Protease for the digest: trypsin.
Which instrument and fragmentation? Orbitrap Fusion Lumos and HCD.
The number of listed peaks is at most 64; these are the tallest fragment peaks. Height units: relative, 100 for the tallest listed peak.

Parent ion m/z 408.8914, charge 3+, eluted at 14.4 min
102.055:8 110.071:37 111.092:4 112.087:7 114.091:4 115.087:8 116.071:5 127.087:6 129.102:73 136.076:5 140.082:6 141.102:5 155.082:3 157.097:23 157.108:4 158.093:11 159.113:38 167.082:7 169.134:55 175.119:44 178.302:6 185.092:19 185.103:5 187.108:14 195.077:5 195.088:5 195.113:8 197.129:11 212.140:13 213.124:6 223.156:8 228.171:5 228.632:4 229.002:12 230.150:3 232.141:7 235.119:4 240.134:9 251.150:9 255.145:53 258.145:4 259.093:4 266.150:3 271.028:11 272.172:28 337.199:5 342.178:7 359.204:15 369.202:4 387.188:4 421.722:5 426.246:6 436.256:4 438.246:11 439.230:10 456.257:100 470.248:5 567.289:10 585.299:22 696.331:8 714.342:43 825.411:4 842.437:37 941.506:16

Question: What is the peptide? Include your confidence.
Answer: VSPVKEEPSPR - confident, 99%

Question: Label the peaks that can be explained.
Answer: 102.055 [immonium E], 112.087 [immonium R-17], 157.097 [SP-28 internal], 157.108 [y1-18], 158.093 [y1-17], 159.113 [a2], 167.082 [SP-18 internal], 169.134 [PV-28 internal], 175.119 [y1], 185.092 [SP internal], 187.108 [b2], 197.129 [PV internal], 228.171 [VK internal], 228.632 [y4(2+)], 230.150 [KE-28 internal], 240.134 [KE-18 internal], 255.145 [y2-17], 258.145 [KE internal], 259.093 [EE internal], 266.150 [b3-18], 272.172 [y2], 342.178 [y3-17], 359.204 [y3], 387.188 [KEE internal], 421.722 [y7(2+)], 438.246 [y4-18], 439.230 [y4-17], 456.257 [y4], 567.289 [y5-18], 585.299 [y5], 696.331 [y6-18], 714.342 [y6], 825.411 [y7-17], 842.437 [y7], 941.506 [y8]

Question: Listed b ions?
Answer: b2.

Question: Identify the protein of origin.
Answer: Microtubule-actin cross-linking factor 1 (O3P69_011965, A0AAW0SK90), residues 1971 to 1981.